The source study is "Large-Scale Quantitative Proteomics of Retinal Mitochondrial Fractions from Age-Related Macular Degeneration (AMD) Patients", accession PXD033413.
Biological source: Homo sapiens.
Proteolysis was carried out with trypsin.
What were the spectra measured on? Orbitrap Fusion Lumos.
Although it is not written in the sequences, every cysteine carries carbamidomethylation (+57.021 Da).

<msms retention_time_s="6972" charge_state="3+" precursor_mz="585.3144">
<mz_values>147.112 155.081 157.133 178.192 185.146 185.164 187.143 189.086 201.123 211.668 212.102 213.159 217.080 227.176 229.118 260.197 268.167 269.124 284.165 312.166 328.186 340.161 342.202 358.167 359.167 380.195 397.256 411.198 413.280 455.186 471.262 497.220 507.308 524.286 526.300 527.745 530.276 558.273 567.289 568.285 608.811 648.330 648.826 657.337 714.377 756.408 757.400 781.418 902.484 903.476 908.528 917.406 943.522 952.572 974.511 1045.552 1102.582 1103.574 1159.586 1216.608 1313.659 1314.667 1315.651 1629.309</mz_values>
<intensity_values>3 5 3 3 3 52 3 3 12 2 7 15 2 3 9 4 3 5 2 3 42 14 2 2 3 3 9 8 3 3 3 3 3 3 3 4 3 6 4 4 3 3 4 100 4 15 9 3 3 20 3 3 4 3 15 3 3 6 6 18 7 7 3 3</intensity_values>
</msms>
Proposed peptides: {"VIDLPGGGAAFVMEHLK": 0.99}
Chemical formula: C80H128N20O22S
Share of listed intensity explained: 78%
Bonds covered: 15 of 16
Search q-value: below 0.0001
Organism: Homo sapiens
Precursor neutral mass: 1752.921 Da
Interpreted peaks:
| m/z | ion |
|---|---|
| 147.112 | y(1) +K |
| 260.197 | y(2) +L |
| 397.256 | y(3) +H |
| 526.300 | y(4) +E |
| 657.337 | y(5) +M |
| 756.408 | y(6) +V |
| 903.476 | y(7) +F |
| 974.511 | y(8) +A |
| 1045.552 | y(9) +A |
| 1102.582 | y(10) +G |
| 1159.586 | y(11) +G |
| 1216.608 | y(12) +G |
| 608.811 | y(12)²⁺ |
| 1313.659 | y(13) +P |
| 213.159 | b(2) +VI |
| 328.186 | b(3) +D |
| 648.330 | y(13)-H2O²⁺ |
| 648.826 | y(13)-NH3²⁺ |
| 185.164 | a(2) |
| 155.081 | int PG |
| 201.123 | int ID-CO |
| 212.102 | int PGG |
| 229.118 | int ID |
| 268.167 | int LPG |
| 269.124 | int PGGG |
| 340.161 | int PGGGA |
| 342.202 | int IDL |
| 380.195 | int EHL |
| 411.198 | int PGGGAA |
| 497.220 | int VMEH |
| 1314.667 | y(13) isotope |